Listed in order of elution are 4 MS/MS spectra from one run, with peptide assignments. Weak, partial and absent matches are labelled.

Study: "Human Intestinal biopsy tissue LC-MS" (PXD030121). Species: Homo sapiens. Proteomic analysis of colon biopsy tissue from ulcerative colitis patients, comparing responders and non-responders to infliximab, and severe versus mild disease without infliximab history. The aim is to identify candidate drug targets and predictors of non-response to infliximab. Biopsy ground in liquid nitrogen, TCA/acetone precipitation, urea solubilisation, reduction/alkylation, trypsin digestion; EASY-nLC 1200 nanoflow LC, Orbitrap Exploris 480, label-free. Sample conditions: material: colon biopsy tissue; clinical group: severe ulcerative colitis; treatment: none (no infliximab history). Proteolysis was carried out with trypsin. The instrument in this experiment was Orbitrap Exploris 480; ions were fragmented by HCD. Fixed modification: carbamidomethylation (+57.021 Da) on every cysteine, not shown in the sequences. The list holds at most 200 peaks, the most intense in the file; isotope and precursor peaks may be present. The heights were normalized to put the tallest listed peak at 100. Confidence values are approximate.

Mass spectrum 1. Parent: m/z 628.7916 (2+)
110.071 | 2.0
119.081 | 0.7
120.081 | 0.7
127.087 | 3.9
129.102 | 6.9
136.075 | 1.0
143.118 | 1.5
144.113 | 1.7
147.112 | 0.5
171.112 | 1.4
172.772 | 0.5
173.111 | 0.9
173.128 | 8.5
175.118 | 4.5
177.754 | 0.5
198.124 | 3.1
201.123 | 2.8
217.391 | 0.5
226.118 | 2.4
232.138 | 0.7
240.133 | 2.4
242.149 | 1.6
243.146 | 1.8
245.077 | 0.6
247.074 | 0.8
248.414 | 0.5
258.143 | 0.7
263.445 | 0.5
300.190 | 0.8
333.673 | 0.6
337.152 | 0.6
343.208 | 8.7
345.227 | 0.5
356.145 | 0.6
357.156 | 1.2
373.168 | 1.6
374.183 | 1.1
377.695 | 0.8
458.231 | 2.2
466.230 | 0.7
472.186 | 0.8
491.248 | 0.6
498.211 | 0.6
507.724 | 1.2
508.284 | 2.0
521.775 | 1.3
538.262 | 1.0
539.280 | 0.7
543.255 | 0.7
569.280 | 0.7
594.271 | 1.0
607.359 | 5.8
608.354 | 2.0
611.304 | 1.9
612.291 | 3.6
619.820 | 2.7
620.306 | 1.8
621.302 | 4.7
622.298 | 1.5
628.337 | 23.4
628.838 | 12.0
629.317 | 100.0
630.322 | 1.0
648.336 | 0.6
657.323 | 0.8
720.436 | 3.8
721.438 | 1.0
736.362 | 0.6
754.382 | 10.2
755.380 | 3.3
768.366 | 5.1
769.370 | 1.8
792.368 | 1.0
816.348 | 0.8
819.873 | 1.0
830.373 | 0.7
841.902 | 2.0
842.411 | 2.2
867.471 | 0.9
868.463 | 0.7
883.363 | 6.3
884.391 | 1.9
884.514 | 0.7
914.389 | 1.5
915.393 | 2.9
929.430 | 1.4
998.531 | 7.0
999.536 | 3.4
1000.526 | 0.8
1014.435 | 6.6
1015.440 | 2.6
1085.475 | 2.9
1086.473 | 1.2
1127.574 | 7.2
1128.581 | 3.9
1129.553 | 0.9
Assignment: K(carb)AMDFYDPAR
Estimated confidence: 0.85
Alternatives: other (prob. 0.15)
Modifications: carbamylation on K1; Organism: Homo sapiens
Peak assignments: 175.118 y1, 343.208 y3, 458.231 y4, 621.302 y5, 768.366 y6, 1014.435 y8, 507.724 y8^2, 1085.475 y9, 243.146 b2, 374.183 b3, 914.389 b7, 226.118 b2-NH3, 357.156 b3-NH3, 472.186 b4-NH3, 144.113 a1, 120.081 F immonium, 136.075 Y immonium, 769.370 y6 13C, 1015.440 y8 13C, 1086.473 y9 13C

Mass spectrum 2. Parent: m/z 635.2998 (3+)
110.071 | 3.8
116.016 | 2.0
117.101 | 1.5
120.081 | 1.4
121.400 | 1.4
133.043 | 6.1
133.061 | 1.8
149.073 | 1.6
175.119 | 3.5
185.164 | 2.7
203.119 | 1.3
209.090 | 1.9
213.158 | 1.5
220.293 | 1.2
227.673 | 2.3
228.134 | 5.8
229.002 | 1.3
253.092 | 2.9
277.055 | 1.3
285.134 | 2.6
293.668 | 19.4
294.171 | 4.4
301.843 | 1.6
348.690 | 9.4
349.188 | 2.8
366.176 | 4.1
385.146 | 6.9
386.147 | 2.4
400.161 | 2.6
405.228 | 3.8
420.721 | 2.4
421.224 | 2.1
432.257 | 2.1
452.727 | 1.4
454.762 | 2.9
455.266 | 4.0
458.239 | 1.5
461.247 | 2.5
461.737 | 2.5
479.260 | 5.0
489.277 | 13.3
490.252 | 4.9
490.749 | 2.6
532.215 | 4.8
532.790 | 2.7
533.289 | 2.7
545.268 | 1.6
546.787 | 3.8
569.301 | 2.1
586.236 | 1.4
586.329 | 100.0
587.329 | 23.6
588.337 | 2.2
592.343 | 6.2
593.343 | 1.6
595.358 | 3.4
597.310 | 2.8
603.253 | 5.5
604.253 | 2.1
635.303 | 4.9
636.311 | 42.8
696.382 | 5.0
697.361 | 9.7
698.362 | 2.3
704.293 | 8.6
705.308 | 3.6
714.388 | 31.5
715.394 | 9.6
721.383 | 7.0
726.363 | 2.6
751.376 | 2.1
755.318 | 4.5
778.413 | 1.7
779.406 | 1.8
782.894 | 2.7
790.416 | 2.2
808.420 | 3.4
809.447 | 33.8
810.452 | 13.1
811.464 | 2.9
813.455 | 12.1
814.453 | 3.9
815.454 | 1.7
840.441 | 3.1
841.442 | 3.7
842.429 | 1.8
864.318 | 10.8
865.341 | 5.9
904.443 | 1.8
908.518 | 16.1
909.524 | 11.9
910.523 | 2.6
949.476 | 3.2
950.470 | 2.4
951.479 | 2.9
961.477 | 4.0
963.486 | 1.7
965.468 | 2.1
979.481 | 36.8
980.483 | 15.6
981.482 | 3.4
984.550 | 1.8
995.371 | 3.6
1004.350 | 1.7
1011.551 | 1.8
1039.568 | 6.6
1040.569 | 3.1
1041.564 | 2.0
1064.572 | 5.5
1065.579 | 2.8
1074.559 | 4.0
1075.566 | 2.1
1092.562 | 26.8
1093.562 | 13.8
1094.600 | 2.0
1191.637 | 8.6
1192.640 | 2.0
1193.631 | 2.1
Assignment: no reliable match

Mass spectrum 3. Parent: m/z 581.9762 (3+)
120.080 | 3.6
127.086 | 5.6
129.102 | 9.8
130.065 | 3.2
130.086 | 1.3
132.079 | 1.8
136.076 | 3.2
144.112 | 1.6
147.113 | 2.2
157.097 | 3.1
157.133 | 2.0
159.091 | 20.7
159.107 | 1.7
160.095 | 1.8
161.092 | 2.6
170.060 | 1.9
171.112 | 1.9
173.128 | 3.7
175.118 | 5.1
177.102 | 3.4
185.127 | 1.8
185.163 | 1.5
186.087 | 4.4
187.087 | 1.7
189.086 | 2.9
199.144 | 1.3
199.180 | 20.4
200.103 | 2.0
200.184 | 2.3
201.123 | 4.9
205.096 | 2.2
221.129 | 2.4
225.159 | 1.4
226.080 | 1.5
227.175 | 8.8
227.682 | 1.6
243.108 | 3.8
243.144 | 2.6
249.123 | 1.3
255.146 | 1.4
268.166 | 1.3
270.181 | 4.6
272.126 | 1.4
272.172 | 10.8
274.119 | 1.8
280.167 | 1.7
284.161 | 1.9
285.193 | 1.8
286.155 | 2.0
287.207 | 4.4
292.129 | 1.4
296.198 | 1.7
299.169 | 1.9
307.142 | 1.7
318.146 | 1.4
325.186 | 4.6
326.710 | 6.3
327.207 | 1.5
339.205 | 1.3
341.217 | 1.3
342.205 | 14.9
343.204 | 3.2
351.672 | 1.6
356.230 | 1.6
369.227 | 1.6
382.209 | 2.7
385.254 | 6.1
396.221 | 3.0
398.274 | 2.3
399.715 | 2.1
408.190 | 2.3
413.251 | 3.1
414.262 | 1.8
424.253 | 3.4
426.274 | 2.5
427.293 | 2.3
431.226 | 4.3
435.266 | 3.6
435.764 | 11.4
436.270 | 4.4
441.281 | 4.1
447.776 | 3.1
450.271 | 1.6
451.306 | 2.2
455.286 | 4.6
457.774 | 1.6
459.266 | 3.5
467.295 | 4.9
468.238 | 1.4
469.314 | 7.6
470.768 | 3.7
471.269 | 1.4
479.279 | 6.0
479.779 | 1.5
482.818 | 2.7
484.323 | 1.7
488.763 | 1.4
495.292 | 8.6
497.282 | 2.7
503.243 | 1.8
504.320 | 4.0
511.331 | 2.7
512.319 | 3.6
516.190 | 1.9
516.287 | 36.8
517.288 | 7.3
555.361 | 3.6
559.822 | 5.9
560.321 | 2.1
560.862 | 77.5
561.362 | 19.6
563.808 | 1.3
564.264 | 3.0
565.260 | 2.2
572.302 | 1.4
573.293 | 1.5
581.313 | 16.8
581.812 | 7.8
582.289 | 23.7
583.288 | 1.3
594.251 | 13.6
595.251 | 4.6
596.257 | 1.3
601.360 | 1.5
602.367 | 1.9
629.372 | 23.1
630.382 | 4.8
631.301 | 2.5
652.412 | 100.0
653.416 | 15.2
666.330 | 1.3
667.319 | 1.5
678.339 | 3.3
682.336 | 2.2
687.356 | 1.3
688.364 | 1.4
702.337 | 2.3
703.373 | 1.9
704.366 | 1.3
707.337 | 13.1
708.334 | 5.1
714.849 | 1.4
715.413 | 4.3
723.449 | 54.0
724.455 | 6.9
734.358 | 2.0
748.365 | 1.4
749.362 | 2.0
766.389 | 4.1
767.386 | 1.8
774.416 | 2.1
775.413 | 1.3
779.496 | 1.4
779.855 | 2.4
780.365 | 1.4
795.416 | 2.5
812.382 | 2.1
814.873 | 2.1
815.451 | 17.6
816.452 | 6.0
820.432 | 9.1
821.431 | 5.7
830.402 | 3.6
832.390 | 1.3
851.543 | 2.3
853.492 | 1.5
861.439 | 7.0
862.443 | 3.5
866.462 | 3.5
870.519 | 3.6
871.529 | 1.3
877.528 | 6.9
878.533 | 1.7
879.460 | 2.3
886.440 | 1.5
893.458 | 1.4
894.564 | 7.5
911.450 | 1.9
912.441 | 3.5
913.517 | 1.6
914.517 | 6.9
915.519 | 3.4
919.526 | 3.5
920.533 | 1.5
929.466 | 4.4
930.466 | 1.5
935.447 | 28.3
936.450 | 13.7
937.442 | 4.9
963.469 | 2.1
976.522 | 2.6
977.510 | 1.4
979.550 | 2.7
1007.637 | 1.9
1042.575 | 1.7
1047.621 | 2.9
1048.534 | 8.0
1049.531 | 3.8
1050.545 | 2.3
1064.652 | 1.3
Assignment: TSTVNQAQVWIGGNLR
Estimated confidence: 0.99
Modifications: none; Organism: Homo sapiens; Peptide ends: one end was not made by the enzyme
Peak assignments: 175.118 y1, 459.266 y4, 516.287 y5, 629.372 y6, 815.451 y7, 914.517 y8, 1042.575 y9, 189.086 b2, 503.243 b5, 631.301 b6, 702.337 b7, 830.402 b8, 929.466 b9, 399.715 y7-NH3^2, 272.126 b3-H2O, 812.382 b8-H2O, 911.450 b9-H2O, 912.441 b9-NH3, 161.092 a2, 159.091 W immonium, 160.095 W immonium 13C, 517.288 y5 13C, 816.452 y7 13C, 915.519 y8 13C, 930.466 b9 13C

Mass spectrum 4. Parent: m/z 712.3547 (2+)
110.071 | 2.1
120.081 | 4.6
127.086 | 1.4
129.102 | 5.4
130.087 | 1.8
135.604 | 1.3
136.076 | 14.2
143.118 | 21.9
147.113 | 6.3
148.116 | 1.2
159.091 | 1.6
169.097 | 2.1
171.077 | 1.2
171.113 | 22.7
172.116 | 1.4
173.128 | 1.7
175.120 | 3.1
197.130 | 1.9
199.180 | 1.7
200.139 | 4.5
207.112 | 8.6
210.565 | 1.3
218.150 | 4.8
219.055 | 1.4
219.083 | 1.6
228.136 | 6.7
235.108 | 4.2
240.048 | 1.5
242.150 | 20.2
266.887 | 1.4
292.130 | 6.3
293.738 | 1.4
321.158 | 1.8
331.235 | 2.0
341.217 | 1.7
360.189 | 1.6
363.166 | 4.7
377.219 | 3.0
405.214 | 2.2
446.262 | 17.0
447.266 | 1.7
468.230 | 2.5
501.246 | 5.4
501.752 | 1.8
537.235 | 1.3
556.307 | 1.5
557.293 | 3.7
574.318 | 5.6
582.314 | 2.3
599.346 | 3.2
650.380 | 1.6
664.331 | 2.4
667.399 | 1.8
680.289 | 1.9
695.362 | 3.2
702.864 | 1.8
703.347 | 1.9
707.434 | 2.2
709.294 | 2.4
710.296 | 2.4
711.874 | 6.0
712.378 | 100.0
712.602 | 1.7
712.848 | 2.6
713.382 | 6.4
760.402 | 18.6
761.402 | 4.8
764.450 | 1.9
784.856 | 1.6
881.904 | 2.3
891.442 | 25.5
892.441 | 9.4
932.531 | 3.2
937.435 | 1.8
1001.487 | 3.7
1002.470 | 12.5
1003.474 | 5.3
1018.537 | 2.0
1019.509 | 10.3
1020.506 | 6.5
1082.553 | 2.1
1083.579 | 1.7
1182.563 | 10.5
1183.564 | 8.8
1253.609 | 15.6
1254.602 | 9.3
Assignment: AVAYQMWQN(deam)LAK
Estimated confidence: 0.99
Modifications: deamidation on N9; Organism: Homo sapiens
Peak assignments: 147.113 y1, 218.150 y2, 331.235 y3, 446.262 y4, 574.318 y5, 760.402 y6, 891.442 y7, 1019.509 y8, 1182.563 y9, 1253.609 y10, 171.113 b2, 242.150 b3, 405.214 b4, 129.102 y1-H2O, 130.087 y1-NH3, 200.139 y2-H2O, 557.293 y5-NH3, 1002.470 y8-NH3, 143.118 a2, 377.219 a4, 703.347 prec-H2O^2, 207.112 internal AY-CO, 235.108 internal AY, 292.130 internal YQ, 363.166 internal AYQ, 136.076 Y immonium, 159.091 W immonium, 148.116 y1 13C, 172.116 b2 13C, 447.266 y4 13C, 761.402 y6 13C, 892.441 y7 13C, 1003.474 y8-NH3 13C, 1020.506 y8 13C, 1183.564 y9 13C, 1254.602 y10 13C